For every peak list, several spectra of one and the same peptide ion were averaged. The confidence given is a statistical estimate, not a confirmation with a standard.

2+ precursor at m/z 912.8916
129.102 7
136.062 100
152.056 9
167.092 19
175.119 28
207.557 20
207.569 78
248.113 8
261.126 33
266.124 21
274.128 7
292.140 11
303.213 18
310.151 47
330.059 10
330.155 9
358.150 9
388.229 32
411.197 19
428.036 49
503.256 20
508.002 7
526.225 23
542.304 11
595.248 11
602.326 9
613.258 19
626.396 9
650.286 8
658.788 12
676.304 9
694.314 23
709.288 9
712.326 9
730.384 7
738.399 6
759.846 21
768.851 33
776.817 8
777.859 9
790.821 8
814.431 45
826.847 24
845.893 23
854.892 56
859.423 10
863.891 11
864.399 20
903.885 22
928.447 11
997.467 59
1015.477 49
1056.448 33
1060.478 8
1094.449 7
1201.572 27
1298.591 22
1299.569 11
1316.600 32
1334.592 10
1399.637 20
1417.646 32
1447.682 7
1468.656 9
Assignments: 175.119: y1 +R; 388.229: y3 +NV; 503.256: y4 +D; 602.326: y5 +V; 730.384: y6 +Q; 859.423: y7 +E; 1299.569: y11; 650.286: y11++; 826.847: y14++ +HTD; 310.151: b3 +ATH; 411.197: b4 +T; 526.225: b5 +D; 613.258: b6 +S; 712.326: b7 +V; 928.447: y8-H3PO4; 1015.477: y9-H3PO4; 1201.572: y11-H3PO4; 1316.600: y12-H3PO4; 1417.646: y13-H3PO4; 777.859: y14-H3PO4++; 292.140: b3-H2O; 595.248: b6-H2O; 694.314: b7-H2O; 863.891: p-H3PO4++; 903.885: p-H2O++; 864.399: p-H3PO4++ isotope
Top hit: ATHTDSVSS(+79.97)EQVDNVR
Estimated probability: 80%
Competing matches: ATHTDSVS(+79.97)SEQVDNVR, probability 20%
Too few site-determining ions to place the modification firmly.
Source protein: GTP pyrophosphokinase (relA, P0AG20)
Position in protein: 121-136
Species: Escherichia coli

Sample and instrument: Sampled organism(s): Escherichia coli. The data were collected using HCD fragmentation.